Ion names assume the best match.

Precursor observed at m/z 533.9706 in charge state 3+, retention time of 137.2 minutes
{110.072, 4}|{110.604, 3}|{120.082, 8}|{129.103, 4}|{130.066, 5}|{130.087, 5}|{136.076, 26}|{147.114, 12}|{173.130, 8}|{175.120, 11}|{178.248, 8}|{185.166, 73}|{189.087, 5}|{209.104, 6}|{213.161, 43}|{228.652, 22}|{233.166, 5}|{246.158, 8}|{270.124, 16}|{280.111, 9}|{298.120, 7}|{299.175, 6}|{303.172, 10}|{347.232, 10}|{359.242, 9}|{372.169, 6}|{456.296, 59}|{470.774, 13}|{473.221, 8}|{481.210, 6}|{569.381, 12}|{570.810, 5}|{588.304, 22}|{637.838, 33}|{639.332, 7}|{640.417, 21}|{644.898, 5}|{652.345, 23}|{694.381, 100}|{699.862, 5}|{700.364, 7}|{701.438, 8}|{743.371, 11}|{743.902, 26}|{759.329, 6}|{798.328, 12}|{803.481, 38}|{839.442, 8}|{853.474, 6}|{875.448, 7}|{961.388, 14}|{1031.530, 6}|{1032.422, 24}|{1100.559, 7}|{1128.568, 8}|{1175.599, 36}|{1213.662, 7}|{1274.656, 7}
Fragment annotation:
y1-H2O 129.103
y1-NH3 130.087
immonium Y 136.076
y1 147.114
a2 185.166
b2 213.161
y3 347.232
y11 2+ 588.304
y12 2+ 637.838
y13 2+ 694.381
y7 875.448
y10-H2O 1100.559
y11 1175.599
Peptide matches:
1) IVLVGSGVTLYESLK plus a sodium ion in place of a proton (+21.982 Da), site not determined (fairly high, 90%)
From protein: transketolase (tkt-1, O17759)
Position in protein: 501-515
Taxon: Caenorhabditis elegans

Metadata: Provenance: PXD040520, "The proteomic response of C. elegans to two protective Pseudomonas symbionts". Origin (species): Caenorhabditis elegans. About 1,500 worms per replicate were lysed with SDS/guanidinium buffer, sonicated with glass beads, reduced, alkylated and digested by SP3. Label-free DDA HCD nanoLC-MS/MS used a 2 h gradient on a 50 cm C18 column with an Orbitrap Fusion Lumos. Sample conditions: material: whole body; genotype: wild type; treatment: Pseudomonas lurida MYb11; time: 12 h post L4 (young adult); medium: peptone-free medium plates. The proteins had been digested by trypsin. Note that the data were acquired on Orbitrap Fusion Lumos with HCD fragmentation.